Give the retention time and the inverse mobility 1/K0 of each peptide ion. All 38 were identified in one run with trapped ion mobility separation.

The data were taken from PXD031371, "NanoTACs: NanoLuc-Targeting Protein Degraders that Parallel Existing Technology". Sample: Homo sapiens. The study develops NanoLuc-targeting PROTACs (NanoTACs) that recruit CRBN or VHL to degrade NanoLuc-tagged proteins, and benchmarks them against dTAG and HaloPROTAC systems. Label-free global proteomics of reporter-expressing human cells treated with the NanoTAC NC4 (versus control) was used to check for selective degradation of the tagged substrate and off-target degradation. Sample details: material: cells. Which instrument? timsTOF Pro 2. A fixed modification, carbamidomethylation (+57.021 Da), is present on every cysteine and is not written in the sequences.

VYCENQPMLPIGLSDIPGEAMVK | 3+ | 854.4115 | 105.2 min | 0.925
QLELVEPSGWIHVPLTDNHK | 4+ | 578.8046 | 94.7 min | 0.846
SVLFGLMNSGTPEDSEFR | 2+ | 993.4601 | 98.8 min | 1.118
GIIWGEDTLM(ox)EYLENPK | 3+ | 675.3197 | 110.2 min | 0.908
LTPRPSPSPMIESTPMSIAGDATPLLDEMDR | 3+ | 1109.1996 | 104.5 min | 1.110
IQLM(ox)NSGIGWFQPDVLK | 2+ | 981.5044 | 101.9 min | 1.129
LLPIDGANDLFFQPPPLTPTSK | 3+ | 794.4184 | 108.9 min | 0.908
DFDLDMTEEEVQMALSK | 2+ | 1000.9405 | 108.7 min | 1.140
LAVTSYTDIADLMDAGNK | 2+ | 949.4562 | 100.5 min | 1.119
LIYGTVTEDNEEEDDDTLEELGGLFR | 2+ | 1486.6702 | 110.2 min | 1.379
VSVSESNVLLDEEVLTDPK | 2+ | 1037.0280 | 94.4 min | 1.219
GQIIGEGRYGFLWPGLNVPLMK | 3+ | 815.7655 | 111.4 min | 1.041
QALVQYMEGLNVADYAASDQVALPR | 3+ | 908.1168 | 106.2 min | 1.085
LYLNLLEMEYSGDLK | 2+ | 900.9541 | 105.7 min | 1.092
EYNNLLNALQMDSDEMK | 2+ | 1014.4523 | 99.0 min | 1.151
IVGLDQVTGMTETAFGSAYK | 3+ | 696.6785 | 102.6 min | 0.936
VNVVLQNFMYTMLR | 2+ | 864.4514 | 110.1 min | 1.045
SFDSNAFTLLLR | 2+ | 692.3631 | 102.9 min | 0.958
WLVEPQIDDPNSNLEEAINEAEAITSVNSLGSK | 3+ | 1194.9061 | 114.7 min | 1.117
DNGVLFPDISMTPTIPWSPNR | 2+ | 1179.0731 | 111.1 min | 1.226
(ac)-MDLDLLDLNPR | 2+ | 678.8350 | 112.3 min | 0.978
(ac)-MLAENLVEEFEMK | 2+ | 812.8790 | 117.5 min | 1.057
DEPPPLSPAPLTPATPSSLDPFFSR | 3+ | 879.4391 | 108.4 min | 0.917
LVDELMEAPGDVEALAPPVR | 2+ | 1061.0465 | 101.4 min | 1.161
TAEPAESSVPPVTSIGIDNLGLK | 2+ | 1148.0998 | 96.8 min | 1.237
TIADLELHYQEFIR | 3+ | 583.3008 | 94.6 min | 0.884
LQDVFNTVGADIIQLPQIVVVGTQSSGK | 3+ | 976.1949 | 114.6 min | 1.121
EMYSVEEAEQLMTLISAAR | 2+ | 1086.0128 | 113.7 min | 1.186
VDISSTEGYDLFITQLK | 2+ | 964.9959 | 103.2 min | 1.121
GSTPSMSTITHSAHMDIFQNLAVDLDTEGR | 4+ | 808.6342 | 101.6 min | 1.023
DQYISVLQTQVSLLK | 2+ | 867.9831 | 101.4 min | 1.088
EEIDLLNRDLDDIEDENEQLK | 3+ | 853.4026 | 96.4 min | 0.985
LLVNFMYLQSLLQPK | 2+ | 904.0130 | 114.2 min | 1.182
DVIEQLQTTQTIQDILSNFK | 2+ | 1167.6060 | 115.2 min | 1.270
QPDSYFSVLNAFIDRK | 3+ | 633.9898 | 104.4 min | 0.898
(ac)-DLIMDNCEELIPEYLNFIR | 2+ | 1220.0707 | 115.5 min | 1.269
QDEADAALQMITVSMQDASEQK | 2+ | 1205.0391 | 108.0 min | 1.248
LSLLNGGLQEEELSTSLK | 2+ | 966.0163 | 95.3 min | 1.137